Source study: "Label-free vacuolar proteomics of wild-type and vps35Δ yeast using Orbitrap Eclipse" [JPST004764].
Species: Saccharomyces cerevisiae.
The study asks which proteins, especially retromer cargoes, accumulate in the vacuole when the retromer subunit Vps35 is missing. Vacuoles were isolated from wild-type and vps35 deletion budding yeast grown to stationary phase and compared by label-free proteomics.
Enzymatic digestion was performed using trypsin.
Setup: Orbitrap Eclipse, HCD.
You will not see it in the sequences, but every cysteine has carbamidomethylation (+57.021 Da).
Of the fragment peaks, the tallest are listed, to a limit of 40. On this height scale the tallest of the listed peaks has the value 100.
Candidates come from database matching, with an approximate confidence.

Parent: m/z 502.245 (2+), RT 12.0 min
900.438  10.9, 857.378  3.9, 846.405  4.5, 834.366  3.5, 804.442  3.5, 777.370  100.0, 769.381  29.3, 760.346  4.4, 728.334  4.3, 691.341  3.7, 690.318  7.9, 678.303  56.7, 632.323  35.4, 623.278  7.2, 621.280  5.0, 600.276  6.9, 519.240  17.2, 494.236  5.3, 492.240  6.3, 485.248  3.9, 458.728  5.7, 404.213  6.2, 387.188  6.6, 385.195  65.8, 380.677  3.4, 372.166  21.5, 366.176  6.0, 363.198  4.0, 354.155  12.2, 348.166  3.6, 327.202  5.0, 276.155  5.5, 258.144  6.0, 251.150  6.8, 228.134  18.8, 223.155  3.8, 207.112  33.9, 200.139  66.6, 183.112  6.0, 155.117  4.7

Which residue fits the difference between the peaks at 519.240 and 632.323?
A gap of 113.083 fits leucine or isoleucine (L/I), residue mass 113.084.

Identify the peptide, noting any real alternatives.
SFHLDQEK
Est. probability: 99%

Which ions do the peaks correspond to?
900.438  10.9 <none>, 857.378  3.9 <b7+>, 846.405  4.5 <none>, 834.366  3.5 <none>, 804.442  3.5 <none>, 777.370  100.0 <none>, 769.381  29.3 <y6+>, 760.346  4.4 <none>, 728.334  4.3 <b6+>, 691.341  3.7 <none>, 690.318  7.9 <none>, 678.303  56.7 <none>, 632.323  35.4 <y5+>, 623.278  7.2 <none>, 621.280  5.0 <none>, 600.276  6.9 <b5+>, 519.240  17.2 <y4+>, 494.236  5.3 <HLDQ internal>, 492.240  6.3 <none>, 485.248  3.9 <b4+>, 458.728  5.7 <y7++>, 404.213  6.2 <y3+>, 387.188  6.6 <y3-NH3+>, 385.195  65.8 <y6++>, 380.677  3.4 <none>, 372.166  21.5 <b3+>, 366.176  6.0 <HLD internal>, 363.198  4.0 <none>, 354.155  12.2 <b3-H2O+>, 348.166  3.6 <none>, 327.202  5.0 <none>, 276.155  5.5 <y2+>, 258.144  6.0 <y2-H2O+>, 251.150  6.8 <HL internal>, 228.134  18.8 <none>, 223.155  3.8 <HL-CO internal>, 207.112  33.9 <a2+>, 200.139  66.6 <none>, 183.112  6.0 <none>, 155.117  4.7 <none>
Apparently also in the isolation window: NIVGEETSR [z=2] - 228.134: b2+, 327.202: b3+, 363.198: y3+, 492.240: y4+, 621.280: y5+, 678.303: y6+, 777.370: y7+